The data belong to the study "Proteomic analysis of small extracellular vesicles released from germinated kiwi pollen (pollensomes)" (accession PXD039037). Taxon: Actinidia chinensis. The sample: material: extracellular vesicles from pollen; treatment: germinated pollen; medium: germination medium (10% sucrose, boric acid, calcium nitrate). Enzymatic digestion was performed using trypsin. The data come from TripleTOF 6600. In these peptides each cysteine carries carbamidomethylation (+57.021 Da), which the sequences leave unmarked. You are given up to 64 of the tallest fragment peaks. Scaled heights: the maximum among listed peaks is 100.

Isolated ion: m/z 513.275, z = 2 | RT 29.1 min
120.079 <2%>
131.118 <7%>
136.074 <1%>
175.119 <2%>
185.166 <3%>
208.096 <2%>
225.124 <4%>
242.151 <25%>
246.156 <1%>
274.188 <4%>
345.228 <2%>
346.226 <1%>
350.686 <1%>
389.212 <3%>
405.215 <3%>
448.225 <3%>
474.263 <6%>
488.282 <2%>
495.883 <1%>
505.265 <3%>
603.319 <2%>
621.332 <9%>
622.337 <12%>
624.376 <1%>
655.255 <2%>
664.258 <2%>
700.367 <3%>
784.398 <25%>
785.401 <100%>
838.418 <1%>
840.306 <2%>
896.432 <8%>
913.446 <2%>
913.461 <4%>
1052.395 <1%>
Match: LQYFEVAR
Chance of being right: 99%
Modifications: none
Calculated mass: 1024.5342 Da
Intensity explained: 34%
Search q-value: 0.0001
From protein: Phospholipase D (CEY00_Acc22169, A0A2R6PSH2)
Protein positions: 146-153
Taxon: Actinidia chinensis
Observed mass: 1024.535 Da
Order not shown by the fragments: L1-Q2
Fragment ions:
| m/z | ion |
|---|---|
| 784.398 | y6 |
| 242.151 | b2 |
| 621.332 | y5 |
| 474.263 | y4 |
| 225.124 | b2-NH3 |
| 405.215 | b3 |
| 448.225 | y7-NH3++ |
| 603.319 | y5-H2O |
| 175.119 | y1 |
| 120.079 | imm. F |
| 345.228 | y3 |
| 136.074 | imm. Y |
| 246.156 | y2 |